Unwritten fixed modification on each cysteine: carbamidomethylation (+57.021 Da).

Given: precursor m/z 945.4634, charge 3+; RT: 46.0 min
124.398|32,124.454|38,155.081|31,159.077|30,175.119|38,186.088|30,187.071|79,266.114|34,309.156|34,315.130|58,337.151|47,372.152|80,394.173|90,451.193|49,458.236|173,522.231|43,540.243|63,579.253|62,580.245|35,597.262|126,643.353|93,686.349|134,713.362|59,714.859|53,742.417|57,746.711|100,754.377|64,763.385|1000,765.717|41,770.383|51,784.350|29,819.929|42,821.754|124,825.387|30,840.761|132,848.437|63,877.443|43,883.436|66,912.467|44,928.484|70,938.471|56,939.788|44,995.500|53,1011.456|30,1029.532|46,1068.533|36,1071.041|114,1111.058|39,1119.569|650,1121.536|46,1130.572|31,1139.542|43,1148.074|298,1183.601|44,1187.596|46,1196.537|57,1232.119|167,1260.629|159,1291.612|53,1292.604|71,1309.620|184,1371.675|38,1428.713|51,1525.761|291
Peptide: GEQGPAGPP[Oxidation]GFQGLPGPSGTTGEVGKPGER, moderate
Peaks accounted for: 155.081 int GP; 159.077 a2; 175.119 y1; 186.088 int QG; 187.071 b2; 315.130 b3; 372.152 b4; 451.193 b5-H2O; 458.236 y4; 522.231 b6-H2O; 540.243 b6; 579.253 b7-H2O; 597.262 b7; 643.353 y6; 686.349 y14++; 714.859 y15++; 742.417 y7; 754.377 y16-H2O++; 763.385 y16++; 819.929 y17++; 840.761 y27+++; 848.437 y18++; 883.436 y28+++; 912.467 y19++; 928.484 y9; 939.788 prec-NH3+++; 1011.456 b11; 1029.532 y10; 1071.041 y22++; 1111.058 y23-NH3++; 1119.569 y23++; 1130.572 y11; 1148.074 y24++; 1183.601 y25++; 1187.596 y12; 1196.537 b13; 1232.119 y26++; 1260.629 y27++; 1291.612 b14-H2O; 1292.604 b14-H2O M+1; 1309.620 b14; 1428.713 y15; 1525.761 y16

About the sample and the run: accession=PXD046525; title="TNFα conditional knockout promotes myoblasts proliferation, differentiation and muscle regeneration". Species sampled: Mus musculus. Experimental condition: material: primary myoblasts; genotype: floxed control (Tnf flox); time: 2 days differentiation; extract: nuclear protein fraction. The peptides result from digestion with trypsin. Instrument and fragmentation method: Orbitrap Exploris 480, HCD.